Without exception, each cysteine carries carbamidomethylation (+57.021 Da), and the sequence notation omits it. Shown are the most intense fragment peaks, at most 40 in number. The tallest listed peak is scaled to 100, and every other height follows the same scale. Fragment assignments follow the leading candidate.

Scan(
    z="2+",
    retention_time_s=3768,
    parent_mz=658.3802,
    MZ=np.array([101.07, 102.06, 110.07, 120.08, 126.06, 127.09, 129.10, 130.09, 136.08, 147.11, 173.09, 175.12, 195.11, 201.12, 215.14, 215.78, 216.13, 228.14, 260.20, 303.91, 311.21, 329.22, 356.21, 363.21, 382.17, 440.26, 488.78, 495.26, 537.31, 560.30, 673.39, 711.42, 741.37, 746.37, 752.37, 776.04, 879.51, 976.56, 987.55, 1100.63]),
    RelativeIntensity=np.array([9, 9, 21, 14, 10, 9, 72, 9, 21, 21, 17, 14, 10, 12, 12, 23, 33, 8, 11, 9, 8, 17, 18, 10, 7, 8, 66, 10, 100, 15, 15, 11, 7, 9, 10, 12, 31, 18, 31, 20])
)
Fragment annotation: Imm-Q = 101.07, Imm-E = 102.06, y1-18 = 129.10, y1-17 = 130.09, y1 = 147.11, b2 = 216.13, y2 = 260.20, b3-18 = 311.21, b3 = 329.22, y5 = 560.30, y6 = 673.39, y9 = 987.55, y10 = 1100.63
Assignment: SKISQVLGNEIK (0.90)
PTMs: none
Molecular formula: C57H102N16O19
Monoisotopic mass: 1314.7507 Da
Bonds covered: 6 of 11

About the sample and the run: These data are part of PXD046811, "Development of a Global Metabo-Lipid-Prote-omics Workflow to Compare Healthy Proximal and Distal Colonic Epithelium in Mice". Species sampled: Mus musculus. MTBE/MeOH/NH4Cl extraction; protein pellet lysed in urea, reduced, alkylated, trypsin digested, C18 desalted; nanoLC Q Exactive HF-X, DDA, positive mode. The digest was prepared with trypsin. Instrument used: Q Exactive HF-X. Fragmentation used: HCD.